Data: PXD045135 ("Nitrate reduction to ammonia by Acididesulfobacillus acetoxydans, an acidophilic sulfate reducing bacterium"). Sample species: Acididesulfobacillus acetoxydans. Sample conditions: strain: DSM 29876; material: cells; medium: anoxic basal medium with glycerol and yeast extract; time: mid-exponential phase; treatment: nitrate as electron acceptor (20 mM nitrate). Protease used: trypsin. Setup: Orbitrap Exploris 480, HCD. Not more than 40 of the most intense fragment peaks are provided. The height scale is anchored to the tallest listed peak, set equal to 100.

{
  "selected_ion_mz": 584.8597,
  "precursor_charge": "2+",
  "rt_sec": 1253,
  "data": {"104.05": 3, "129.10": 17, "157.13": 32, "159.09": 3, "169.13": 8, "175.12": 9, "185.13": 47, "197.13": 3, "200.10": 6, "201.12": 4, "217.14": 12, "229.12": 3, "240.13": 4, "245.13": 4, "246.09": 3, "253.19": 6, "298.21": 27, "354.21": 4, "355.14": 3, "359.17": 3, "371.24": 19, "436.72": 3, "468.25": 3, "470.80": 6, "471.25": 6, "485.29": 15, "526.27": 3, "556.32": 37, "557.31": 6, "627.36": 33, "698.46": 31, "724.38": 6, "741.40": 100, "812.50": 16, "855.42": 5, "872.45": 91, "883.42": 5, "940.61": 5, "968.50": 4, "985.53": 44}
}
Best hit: VEKNPLLSLR
Confidence: probable
Mods: none | Mass error: +6.2 ppm | Intensity explained: 12% | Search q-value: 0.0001 | Source protein: Prokaryotic membrane lipoprotein lipid attachment site profile (DEACI_1834, A0A8S0WXX1) | Residues: 80-89 | Species: Acididesulfobacillus acetoxydans | Neutral mass: 1167.705 Da
Ions assigned:
- 175.12: y1
- 201.12: a2
- 229.12: b2
- 470.80: y8++
- 698.46: y6
- 812.50: y7
- 940.61: y8
Apparently also in the isolation window: ALLMNAANPVR (2+, m/z 585.33): b2 185.13, b3 298.21, y3 371.24, y4 485.29, y5 556.32, y6 627.36, y7 741.40, y8 872.45, y9 985.53